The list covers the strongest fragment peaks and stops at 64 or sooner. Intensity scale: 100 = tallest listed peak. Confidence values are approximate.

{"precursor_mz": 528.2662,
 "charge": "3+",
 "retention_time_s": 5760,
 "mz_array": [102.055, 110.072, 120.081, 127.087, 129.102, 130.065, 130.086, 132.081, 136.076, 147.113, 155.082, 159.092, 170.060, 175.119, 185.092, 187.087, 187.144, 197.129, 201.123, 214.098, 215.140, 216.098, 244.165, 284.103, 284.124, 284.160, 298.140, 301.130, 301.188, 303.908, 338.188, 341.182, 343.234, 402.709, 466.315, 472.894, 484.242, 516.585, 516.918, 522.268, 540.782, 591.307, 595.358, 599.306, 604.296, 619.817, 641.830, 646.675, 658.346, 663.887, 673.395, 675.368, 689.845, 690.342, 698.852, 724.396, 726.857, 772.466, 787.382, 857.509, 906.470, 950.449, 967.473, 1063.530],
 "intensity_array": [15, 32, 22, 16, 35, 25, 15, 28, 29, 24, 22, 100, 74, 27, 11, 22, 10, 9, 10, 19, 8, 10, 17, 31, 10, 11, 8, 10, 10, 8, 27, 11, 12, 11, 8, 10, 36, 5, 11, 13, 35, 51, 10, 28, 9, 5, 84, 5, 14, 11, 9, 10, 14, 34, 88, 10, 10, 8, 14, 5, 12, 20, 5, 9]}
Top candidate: WNTTLYEGTWRR
Reliability: 99%
Calculated monoisotopic mass: 1581.7688 Da
Explained intensity: 53%
Source protein: Calpain-1 catalytic subunit (CAPN1, P07384)
Organism: Homo sapiens
Assignments: 102.055: immonium E, 136.076: immonium Y, 159.092: immonium W, 175.119: y1, 187.144: internal TL-CO, 197.129: internal TL-H2O, 215.140: internal TL, 216.098: internal NT, 284.103: b2-NH3, 301.130: b2, 338.188: y5²⁺, 402.709: y6²⁺, 484.242: y7²⁺, 540.782: y8²⁺, 591.307: y9²⁺, 641.830: y10²⁺, 658.346: y5-NH3, 675.368: y5, 689.845: y11-H2O²⁺, 690.342: y11-NH3²⁺, 698.852: y11²⁺, 787.382: y6-NH3, 950.449: y7-NH3, 967.473: y7, 1063.530: y8-NH3

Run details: The origin of the sample is Homo sapiens. Experimental condition: material: stimulated saliva; extract: LysC and trypsin digest; method: nano-LC C18 reversed phase, Q Exactive HF, top12 DDA HCD. Protein digestion was performed with trypsin. Fragmentation was done with HCD.